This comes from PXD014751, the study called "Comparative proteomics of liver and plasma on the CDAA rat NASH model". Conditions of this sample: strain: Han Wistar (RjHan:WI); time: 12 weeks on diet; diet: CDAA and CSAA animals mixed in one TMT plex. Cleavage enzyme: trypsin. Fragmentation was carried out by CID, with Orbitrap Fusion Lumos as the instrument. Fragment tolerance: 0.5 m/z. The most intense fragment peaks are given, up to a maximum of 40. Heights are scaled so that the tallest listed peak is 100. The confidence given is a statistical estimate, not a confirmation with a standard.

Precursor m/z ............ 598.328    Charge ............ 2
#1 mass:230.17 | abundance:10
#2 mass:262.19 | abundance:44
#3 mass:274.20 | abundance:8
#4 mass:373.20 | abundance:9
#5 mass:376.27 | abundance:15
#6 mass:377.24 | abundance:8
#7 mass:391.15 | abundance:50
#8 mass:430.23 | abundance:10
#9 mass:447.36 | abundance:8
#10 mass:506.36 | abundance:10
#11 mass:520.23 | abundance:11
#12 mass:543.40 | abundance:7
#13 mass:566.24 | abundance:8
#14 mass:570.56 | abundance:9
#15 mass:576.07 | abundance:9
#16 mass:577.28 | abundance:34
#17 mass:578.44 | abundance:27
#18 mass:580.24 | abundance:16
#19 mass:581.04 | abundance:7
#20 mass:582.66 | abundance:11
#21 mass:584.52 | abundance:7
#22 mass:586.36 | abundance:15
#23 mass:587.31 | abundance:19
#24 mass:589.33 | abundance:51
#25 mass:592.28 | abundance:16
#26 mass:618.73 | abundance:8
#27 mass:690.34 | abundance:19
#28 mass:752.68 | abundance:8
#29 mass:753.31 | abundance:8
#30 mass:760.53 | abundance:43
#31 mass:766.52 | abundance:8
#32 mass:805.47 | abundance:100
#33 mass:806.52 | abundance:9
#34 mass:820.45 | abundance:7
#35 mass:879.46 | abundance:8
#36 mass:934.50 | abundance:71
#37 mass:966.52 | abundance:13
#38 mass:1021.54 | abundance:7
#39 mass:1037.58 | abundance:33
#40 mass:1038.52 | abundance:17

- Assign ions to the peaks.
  [(262.19, "y2"), (391.15, "y3"), (506.36, "y4"), (766.52, "y6"), (879.46, "y7"), (430.23, "b2"), (577.28, "b3"), (690.34, "b4"), (805.47, "b5"), (934.50, "b6"), (1021.54, "b7"), (373.20, "y3-18"), (589.33, "prec-18(2+)"), (806.52, "b5+i")]

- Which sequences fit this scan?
  [TMT6plex]-SLFLDESR
Estimated probability: 99%

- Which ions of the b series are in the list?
  b2, b3, b4, b5, b6 and b7.

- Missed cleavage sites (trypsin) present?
  The peptide contains none.

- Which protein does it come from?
  RuvB-like helicase (Ruvbl2, A0A8I6AAZ0), residues 428 to 435.

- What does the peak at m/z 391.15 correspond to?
  m/z 391.15 = y3; the last 3 residues (ESR), charge 1+.